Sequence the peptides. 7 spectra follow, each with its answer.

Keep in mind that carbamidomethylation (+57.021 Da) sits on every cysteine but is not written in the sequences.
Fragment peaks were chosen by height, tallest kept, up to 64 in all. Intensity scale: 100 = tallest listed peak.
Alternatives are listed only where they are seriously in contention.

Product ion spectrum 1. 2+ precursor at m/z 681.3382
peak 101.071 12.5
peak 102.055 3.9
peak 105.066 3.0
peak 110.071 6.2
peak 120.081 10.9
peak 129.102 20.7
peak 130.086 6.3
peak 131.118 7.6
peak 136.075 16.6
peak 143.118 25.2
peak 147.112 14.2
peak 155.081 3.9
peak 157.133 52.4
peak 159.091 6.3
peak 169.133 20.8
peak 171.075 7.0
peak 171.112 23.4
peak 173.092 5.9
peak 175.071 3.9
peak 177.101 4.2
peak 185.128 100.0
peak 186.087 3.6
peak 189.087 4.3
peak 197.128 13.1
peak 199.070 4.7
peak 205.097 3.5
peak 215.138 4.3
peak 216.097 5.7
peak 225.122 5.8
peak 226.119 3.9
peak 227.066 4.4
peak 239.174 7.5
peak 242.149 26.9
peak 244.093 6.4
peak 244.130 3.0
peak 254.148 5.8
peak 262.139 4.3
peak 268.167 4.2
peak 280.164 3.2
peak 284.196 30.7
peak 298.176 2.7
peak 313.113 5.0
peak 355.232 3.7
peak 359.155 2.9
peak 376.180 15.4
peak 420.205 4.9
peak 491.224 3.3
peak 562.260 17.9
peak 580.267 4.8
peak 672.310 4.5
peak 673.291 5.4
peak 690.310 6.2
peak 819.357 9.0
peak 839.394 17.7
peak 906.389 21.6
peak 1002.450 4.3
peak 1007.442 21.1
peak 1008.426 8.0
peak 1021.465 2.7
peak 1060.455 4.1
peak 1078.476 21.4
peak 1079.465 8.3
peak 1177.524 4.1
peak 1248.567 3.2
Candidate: IAVATSEQWNDK [very high]
Assigned peaks: 101.071: Imm-Q | 102.055: Imm-E | 129.102: y1-H2O | 130.086: y1-NH3 | 143.118: int AV-CO | 147.112: y1 | 155.081: int AT-H2O | 157.133: a2 | 159.091: Imm-W | 171.075: int TS-H2O | 171.112: int AV | 173.092: int AT | 185.128: b2 | 189.087: int TS | 242.149: int AVA | 244.130: y2-H2O | 262.139: y2 | 284.196: b3 | 355.232: b4 | 359.155: y3-NH3 | 376.180: y3 | 562.260: y4 | 580.267: y10-H2O(2+) | 672.310: y5-H2O | 673.291: y5-NH3 | 690.310: y5 | 819.357: y6 | 906.389: y7 | 1007.442: y8 | 1060.455: y9-H2O | 1078.476: y9 | 1248.567: y11

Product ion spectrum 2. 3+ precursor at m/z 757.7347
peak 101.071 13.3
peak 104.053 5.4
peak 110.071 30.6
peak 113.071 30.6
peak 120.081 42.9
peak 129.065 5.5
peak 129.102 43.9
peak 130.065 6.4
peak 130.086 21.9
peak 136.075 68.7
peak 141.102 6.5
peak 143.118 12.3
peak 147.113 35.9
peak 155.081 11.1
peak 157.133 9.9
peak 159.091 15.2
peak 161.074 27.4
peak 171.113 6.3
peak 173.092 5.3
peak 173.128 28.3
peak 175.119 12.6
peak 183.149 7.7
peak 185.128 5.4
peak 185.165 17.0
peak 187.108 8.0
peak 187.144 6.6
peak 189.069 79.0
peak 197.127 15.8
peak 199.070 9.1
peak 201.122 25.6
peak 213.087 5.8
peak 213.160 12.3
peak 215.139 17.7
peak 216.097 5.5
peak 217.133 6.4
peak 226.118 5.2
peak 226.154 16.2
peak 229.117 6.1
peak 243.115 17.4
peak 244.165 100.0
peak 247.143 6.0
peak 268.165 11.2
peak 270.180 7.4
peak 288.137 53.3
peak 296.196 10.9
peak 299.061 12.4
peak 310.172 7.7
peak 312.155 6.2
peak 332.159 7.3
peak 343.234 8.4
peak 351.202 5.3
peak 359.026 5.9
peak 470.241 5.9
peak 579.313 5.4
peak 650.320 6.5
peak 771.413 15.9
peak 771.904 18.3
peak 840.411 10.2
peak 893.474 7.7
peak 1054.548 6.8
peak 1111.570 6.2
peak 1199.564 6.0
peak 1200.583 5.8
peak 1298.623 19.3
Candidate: GMVITVEPGLYFAHDNALVPK [high]
Assigned peaks: 104.053: Imm-M | 110.071: Imm-H | 120.081: Imm-F | 129.102: y1-H2O | 130.086: y1-NH3 | 136.075: Imm-Y | 143.118: int GL-CO | 147.113: y1 | 155.081: int PG | 157.133: int AL-CO | 161.074: a2 | 171.113: int GL | 173.128: int TV-CO | 185.128: int AL | 185.165: int VI-CO | 187.144: int IT-CO | 189.069: b2 | 197.127: int VP | 201.122: int TV | 213.160: int VI | 215.139: int IT | 226.154: y2-H2O | 229.117: int VE | 244.165: y2 | 268.165: int PGL | 288.137: b3 | 343.234: y3 | 771.413: y14(2+) | 893.474: y8

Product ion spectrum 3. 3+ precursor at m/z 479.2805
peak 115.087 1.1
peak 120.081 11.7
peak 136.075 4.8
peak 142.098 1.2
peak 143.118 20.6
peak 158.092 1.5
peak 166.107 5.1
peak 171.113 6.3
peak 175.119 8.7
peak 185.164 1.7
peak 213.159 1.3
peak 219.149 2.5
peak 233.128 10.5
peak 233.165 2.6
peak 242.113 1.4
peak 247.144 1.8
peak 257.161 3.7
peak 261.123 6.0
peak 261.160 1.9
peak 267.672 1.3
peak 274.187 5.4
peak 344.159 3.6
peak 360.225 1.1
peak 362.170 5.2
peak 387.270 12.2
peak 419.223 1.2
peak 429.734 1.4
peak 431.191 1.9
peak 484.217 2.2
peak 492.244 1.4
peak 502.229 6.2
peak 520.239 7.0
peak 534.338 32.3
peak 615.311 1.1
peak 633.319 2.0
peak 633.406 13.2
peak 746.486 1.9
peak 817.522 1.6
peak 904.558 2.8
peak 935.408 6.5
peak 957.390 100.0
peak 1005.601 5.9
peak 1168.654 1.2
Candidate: AVPYTSAIVFLVR [very high]
Assigned peaks: 120.081: Imm-F | 136.075: Imm-Y | 143.118: a2 | 158.092: y1-NH3 | 171.113: b2 | 175.119: y1 | 185.164: int IV-CO | 213.159: int IV | 219.149: int VF-CO | 233.128: int PY-CO | 233.165: int FL-CO | 247.144: int VF | 257.161: y2-NH3 | 261.123: int PY | 261.160: int FL | 267.672: y4(2+) | 274.187: y2 | 344.159: int PYT-H2O | 360.225: int IVF | 362.170: int PYT | 387.270: y3 | 520.239: int PYTSA | 534.338: y4 | 633.319: int PYTSAI | 633.406: y5 | 746.486: y6 | 817.522: y7 | 904.558: y8 | 1005.601: y9 | 1168.654: y10

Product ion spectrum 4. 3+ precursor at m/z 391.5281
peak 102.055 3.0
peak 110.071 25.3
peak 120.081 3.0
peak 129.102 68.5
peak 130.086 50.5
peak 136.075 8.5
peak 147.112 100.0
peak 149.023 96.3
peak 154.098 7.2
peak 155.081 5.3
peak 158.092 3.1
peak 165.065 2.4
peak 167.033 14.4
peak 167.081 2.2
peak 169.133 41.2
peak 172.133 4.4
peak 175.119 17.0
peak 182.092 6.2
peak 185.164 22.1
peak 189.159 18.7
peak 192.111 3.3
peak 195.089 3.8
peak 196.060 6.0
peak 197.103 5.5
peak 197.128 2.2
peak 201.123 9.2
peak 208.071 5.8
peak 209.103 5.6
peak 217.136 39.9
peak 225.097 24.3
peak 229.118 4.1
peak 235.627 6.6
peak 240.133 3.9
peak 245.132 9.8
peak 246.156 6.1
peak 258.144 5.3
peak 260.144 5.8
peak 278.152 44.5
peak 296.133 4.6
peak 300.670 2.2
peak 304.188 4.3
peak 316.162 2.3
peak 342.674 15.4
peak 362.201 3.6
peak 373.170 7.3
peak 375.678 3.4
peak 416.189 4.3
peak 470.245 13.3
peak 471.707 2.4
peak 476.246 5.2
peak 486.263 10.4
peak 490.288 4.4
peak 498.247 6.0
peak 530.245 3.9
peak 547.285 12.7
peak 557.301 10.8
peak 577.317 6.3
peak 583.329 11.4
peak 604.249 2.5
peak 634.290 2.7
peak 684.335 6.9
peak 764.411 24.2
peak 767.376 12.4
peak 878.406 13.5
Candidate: IVEM(ox)HANSQK [very high]
Assigned peaks: 102.055: Imm-E | 110.071: Imm-H | 129.102: y1-H2O | 130.086: y1-NH3 | 147.112: y1 | 185.164: a2 | 258.144: y2-NH3 | 342.674: y6(2+) | 362.201: y3 | 416.189: y7(2+) | 471.707: y8-H2O(2+) | 476.246: y4 | 498.247: y9-CH4SO(2+) | 530.245: y9(2+) | 547.285: y5 | 684.335: y6 | 767.376: y7-CH4SO

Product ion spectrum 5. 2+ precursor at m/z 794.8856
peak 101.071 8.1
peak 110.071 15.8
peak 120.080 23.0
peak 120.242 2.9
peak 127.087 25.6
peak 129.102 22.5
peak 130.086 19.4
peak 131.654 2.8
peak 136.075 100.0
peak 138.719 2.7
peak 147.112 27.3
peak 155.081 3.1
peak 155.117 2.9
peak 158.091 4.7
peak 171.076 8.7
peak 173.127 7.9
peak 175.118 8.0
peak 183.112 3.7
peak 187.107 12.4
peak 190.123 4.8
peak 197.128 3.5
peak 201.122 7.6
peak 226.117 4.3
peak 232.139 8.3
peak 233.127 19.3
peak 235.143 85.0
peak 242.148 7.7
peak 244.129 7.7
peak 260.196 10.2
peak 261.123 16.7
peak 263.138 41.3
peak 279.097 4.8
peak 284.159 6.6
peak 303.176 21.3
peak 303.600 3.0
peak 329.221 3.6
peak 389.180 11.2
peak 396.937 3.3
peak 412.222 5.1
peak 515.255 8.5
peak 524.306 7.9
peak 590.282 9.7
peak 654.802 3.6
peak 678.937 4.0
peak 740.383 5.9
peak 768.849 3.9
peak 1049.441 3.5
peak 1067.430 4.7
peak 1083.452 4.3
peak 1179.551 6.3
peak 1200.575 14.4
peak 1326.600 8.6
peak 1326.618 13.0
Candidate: YVFSTNHTDTYIK [very high]
Assigned peaks: 110.071: Imm-H | 120.080: Imm-F | 129.102: y1-H2O | 130.086: y1-NH3 | 136.075: Imm-Y | 147.112: y1 | 235.143: a2 | 260.196: y2 | 263.138: b2 | 524.306: y4 | 590.282: y10(2+) | 740.383: y6 | 1179.551: y10 | 1326.618: y11

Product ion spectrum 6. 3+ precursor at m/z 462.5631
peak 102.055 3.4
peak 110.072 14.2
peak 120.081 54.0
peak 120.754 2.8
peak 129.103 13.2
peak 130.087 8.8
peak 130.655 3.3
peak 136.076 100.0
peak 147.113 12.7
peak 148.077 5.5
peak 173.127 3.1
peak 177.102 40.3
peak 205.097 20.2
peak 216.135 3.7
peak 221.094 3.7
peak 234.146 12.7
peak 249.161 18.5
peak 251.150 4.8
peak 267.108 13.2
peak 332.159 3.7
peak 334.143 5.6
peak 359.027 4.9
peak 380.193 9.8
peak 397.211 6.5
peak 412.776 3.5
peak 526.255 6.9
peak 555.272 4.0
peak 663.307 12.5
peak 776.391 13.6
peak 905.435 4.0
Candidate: IYGFELHEYSK [very high]
Assigned peaks: 102.055: Imm-E | 110.072: Imm-H | 120.081: Imm-F | 129.103: y1-H2O | 130.087: y1-NH3 | 136.076: Imm-Y | 147.113: y1 | 177.102: int GF-CO | 205.097: int GF | 216.135: y2-H2O | 221.094: int YG | 234.146: y2 | 249.161: a2 | 251.150: int LH | 267.108: int HE | 332.159: y5(2+) | 380.193: y6-NH3(2+) | 397.211: y3 | 526.255: y4 | 555.272: y9(2+) | 663.307: y5 | 776.391: y6 | 905.435: y7

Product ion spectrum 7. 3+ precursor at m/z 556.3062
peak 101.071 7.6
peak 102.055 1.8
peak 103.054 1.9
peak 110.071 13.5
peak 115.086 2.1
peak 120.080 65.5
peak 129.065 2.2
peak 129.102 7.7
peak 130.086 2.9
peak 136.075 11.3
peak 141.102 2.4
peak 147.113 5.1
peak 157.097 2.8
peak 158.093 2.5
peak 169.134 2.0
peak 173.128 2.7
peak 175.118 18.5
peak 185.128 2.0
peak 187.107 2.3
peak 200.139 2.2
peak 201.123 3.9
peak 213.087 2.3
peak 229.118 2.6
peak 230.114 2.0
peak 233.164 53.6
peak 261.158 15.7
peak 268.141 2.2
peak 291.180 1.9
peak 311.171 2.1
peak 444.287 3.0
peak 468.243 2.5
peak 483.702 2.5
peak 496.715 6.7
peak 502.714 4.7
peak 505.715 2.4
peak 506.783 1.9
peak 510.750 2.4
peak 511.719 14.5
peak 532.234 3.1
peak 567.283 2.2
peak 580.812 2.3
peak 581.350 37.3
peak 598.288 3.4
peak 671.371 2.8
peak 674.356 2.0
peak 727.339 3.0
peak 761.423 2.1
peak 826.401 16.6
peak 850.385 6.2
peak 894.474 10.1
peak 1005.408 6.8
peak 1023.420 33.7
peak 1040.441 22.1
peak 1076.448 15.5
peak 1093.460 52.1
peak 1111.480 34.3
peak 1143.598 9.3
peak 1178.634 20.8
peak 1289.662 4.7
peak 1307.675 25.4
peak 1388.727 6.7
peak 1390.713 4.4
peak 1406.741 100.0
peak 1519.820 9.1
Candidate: FIVEQRPTDHGLVR [very high]
Assigned peaks: 101.071: Imm-Q | 102.055: Imm-E | 110.071: Imm-H | 120.080: Imm-F | 158.093: y1-NH3 | 175.118: y1 | 201.123: int VE-CO | 229.118: int VE | 233.164: a2 | 261.158: b2 | 291.180: y5(2+) | 444.287: y4 | 580.812: y10-H2O(2+) | 581.350: y5 | 894.474: y8 | 1178.634: y10 | 1289.662: y11-H2O | 1307.675: y11 | 1388.727: y12-H2O | 1406.741: y12 | 1519.820: y13

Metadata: Digested with trypsin. For these measurements the instrument was Q Exactive. Where isotope peaks gave a fragment's charge, it was converted to its singly charged m/z.